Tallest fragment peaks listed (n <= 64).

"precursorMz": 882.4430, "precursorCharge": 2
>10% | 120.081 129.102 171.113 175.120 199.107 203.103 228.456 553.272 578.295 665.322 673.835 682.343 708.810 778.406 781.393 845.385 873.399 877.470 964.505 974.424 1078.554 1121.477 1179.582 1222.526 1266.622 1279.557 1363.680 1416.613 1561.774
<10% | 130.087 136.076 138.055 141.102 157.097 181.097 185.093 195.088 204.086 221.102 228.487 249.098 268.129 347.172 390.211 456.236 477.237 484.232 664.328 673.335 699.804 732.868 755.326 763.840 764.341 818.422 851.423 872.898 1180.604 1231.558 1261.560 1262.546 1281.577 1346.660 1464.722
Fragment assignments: {"y1": 175.120, "y3": 390.211, "y4": 477.237, "y5": 578.295, "y6": 665.322, "y7": 778.406, "y8": 877.470, "y9": 964.505, "y10": 1078.554, "y11": 1179.582, "y12": 1266.622, "y13": 1363.680, "y13++": 682.343, "y14": 1464.722, "y14++": 732.868, "y15": 1561.774, "y15++": 781.393, "b2": 203.103, "y13-NH3": 1346.660, "y13-H2O++": 673.335, "y13-NH3++": 673.835, "b2-H2O": 185.093, "internal TP-CO": 171.113, "internal TP-H2O": 181.097, "internal TP": 199.107}
Proposed peptide: TTPTPSTNSVLSTSTNR
Match confidence: high, 99%
PTMs: none
Mass error: +1.0 ppm
Bonds covered: 14 of 16
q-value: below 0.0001
Taxon: Homo sapiens
Measured neutral mass: 1762.871 Da
Residues the ladder does not order: T15-N16
Probably co-isolated: FAQHGTFEYEYSQR, charge 2, m/z 881.89; its peaks: b3 347.172, b4 484.232, y4 553.272, y7 974.424, y10 1279.557, y11 1416.613

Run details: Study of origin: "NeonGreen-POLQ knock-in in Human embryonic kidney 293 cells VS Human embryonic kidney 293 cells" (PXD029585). The sample was sourced from Homo sapiens. Experimental condition: strain: HEK-293T; material: nuclear extract; extract: mNeonGreen-Trap immunoprecipitation. Digestion of the proteins employed trypsin. Fragment spectra were generated by HCD and measured on Orbitrap Exploris 480.